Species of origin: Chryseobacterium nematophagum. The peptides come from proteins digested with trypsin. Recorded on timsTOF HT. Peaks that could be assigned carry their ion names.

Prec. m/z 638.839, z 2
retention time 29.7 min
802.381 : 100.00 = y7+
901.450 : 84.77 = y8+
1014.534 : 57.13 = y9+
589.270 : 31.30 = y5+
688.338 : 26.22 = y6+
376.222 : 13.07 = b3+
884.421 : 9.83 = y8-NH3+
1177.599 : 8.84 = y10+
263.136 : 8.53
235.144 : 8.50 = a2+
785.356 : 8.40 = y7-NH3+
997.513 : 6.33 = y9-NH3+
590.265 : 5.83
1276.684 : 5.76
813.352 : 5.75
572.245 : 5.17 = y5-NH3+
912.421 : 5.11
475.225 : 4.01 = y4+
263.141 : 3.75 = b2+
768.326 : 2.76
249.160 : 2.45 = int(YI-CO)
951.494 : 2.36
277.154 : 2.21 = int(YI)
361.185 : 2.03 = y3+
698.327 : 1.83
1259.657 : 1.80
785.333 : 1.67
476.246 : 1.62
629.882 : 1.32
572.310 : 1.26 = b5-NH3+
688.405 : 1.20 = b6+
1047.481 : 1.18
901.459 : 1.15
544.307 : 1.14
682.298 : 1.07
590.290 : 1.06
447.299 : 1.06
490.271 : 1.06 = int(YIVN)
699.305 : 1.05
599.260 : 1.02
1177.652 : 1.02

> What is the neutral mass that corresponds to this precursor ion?
(m/z − 1.00728) × 2 = 1275.663 Da.

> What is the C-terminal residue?
The residue is arginine (R).

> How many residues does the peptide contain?
Residues: 11.

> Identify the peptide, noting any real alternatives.
VYIVNVNNGER (0.99)

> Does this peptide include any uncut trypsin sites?
It has none.

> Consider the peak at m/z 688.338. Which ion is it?
m/z: 688.338 | Ion: y6+ | Description: the last 6 residues (VNNGER), charge 1+

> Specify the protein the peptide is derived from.
Aspartate 1-decarboxylase (panD, A0A3M7THE7), residues 44 to 54.

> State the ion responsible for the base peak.
Identity of m/z 802.381: y7+ - the last 7 residues (NVNNGER), charge 1+.